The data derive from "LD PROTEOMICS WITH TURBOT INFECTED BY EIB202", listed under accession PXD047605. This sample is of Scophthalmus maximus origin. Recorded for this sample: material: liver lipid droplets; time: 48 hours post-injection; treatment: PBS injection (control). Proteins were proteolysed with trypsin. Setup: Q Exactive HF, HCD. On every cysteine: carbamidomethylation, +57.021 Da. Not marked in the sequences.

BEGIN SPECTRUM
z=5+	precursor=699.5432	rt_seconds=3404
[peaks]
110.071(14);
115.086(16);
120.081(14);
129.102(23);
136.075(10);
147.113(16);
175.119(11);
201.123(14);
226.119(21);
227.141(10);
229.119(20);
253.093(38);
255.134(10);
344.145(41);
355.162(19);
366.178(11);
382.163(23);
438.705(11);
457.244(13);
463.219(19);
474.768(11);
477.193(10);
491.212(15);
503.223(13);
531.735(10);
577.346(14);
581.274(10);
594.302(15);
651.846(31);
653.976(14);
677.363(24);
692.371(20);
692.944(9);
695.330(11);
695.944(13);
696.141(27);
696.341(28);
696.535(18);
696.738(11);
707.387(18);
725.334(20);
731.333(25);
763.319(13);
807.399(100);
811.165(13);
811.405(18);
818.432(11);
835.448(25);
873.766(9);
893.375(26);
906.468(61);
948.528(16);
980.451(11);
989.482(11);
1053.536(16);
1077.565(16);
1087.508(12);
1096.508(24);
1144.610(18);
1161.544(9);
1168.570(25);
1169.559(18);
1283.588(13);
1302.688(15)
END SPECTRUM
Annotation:
147.113  y1 +K
457.244  y3 +YF
594.302  y4 +H
707.387  y5 +L
835.448  y6 +Q
948.528  y7 +L
474.768  y7 2+
1077.565  y8 +E
1302.688  y10 +PQ
651.846  y10 2+
811.405  y20 3+
253.093  b2 +DH
366.178  b3 +I
763.319  b6 +MEH
382.163  b6 2+
438.705  b7 2+ +L
503.223  b8 2+ +E
531.735  b9 2+ +G
1161.544  b10 +V
581.274  b10 2+
695.330  b12 2+ +ID
980.451  b17 2+
653.976  b17 3+
1096.508  b19 2+ +MT
731.333  b19 3+
129.102  y1-H2O
818.432  y6-NH3
1087.508  b19-H2O 2+
695.944  precursor-H2O 5+
696.141  precursor-NH3 5+
201.123  int(ID-CO)
226.119  int(PQ)
229.119  int(ID)
355.162  int(PQE)
110.071  H immonium
120.081  F immonium
136.075  Y immonium
696.341  precursor-NH3 5+ isotope
Peptide call: DHIMEHLEGVIDKPETDMTPQELQLHYFK (99%)
PTMs: none
Theoretical neutral mass: 3492.6694 Da
Error: +2.9 ppm
Bond coverage: 17 of 28
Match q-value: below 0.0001
Precursor neutral mass: 3492.680 Da
Stretches of unproven order: D1-H2, M4-H6, I11-D12, K13-D17, M18-T19, P20-Q21, Y27-F28